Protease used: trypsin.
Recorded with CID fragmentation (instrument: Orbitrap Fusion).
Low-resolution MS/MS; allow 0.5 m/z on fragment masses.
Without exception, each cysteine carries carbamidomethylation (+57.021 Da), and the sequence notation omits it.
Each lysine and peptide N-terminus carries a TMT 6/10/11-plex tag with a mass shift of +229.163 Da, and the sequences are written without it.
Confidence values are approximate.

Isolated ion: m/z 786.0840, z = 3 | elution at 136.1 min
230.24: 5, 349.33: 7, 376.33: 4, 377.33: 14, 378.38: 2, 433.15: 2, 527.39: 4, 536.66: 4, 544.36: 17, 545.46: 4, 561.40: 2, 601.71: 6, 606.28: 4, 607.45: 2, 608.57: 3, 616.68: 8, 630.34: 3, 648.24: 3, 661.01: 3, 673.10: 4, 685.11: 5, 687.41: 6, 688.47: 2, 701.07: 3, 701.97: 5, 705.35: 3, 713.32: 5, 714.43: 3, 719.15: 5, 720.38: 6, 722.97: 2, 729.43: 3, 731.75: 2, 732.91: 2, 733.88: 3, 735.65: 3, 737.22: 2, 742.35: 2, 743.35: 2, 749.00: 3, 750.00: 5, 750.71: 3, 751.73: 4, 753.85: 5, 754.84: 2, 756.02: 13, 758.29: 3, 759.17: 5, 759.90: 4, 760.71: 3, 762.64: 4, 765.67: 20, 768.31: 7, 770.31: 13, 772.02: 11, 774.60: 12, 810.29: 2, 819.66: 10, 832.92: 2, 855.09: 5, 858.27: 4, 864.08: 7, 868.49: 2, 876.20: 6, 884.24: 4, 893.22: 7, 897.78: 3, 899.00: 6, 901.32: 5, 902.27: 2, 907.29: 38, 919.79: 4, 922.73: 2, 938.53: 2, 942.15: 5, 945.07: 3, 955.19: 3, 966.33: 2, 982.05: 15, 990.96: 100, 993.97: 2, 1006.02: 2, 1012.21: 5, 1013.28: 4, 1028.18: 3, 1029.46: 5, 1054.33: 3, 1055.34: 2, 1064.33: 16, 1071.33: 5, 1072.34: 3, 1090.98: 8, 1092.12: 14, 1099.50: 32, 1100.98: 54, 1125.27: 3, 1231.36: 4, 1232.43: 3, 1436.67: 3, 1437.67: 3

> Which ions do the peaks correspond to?
544.36 y5, 855.09 y13^2, 942.15 y15^2, 990.96 y16^2, 377.33 b1, 561.40 b3, 648.24 b4, 907.29 b12^2, 349.33 a1, 378.38 b1 M+1, 545.46 y5 M+1

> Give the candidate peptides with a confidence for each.
FPSSFCGICGLKPTGNR
Reliability: 0.99

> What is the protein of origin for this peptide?
Fatty-acid amide hydrolase 1 (FAAH, O00519), residues 244 to 260.